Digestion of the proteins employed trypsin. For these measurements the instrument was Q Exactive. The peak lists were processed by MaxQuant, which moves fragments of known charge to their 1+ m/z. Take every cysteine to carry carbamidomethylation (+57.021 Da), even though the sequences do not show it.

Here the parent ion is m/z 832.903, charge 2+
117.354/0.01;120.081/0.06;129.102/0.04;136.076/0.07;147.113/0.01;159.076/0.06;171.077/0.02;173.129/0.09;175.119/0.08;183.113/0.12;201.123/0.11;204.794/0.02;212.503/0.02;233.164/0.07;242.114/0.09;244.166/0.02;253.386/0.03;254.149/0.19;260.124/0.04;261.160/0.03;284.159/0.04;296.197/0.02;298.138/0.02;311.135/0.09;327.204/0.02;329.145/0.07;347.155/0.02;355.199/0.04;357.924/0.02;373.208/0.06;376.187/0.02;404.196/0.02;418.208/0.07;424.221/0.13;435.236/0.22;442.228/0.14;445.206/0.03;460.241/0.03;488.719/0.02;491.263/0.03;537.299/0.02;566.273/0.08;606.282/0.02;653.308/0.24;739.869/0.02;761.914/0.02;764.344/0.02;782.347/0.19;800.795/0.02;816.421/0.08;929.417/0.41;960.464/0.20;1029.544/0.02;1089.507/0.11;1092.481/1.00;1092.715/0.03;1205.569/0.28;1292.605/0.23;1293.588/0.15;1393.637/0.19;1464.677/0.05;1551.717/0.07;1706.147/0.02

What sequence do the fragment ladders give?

With m/z 832.903 and charge 2+, the precursor has a neutral mass of 1663.791 Da.

The y ions, taken from the C-terminus, build up from water plus a proton (19.018):
y1 175.119: +156.101 = R
y3 435.236: +260.117 = a gap consistent with L/I + M(+15.99), or P + Y
y4 566.273: +131.037 = M
y5 653.308: +87.035 = S
y6 782.347: +129.039 = E
y7 929.417: +147.070 = F
y8 1092.481: +163.064 = Y
y9 1205.569: +113.088 = L/I
y10 1292.605: +87.036 = S
y11 1393.637: +101.032 = T
y12 1464.677: +71.040 = A
y13 1551.717: +87.040 = S
Whole peptide (MH+) minus the last y ion: 113.08 = L/I

Here is the b series, read from the N-terminus and starting from a proton (1.007):
b2 201.123: +200.116 = a gap consistent with L/I + S, or T + V
b4 373.208: +172.085 = a gap consistent with A + T
b5 460.241: +87.033 = S

These singly charged ions give only part of the sequence: LSATSLYFESM<260.117>R. L is written for L/I.

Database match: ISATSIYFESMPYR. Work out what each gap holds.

260.117 Da is PY, whose residues add up to 260.116.
Peptide mass: 1663.792 Da (calculated).

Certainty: 0.99
Assigned peaks: y1 = 175.119, y3 = 435.236, y4 = 566.273, y5 = 653.308, y6 = 782.347, y7 = 929.417, y8 = 1092.481, y9 = 1205.569, y10 = 1292.605, y11 = 1393.637, y12 = 1464.677, y13 = 1551.717, b2 = 201.123, b4 = 373.208, b5 = 460.241, y3-NH3 = 418.208, y6-H2O = 764.344, b2-H2O = 183.113, b3-H2O = 254.149, b4-H2O = 355.199, b5-H2O = 442.228, a2 = 173.129, a3 = 244.166, SA internal = 159.076, SAT-H2O internal = 242.114, SAT internal = 260.124, SATS internal = 347.155, IYF internal = 424.221, imm F = 120.081, imm Y = 136.076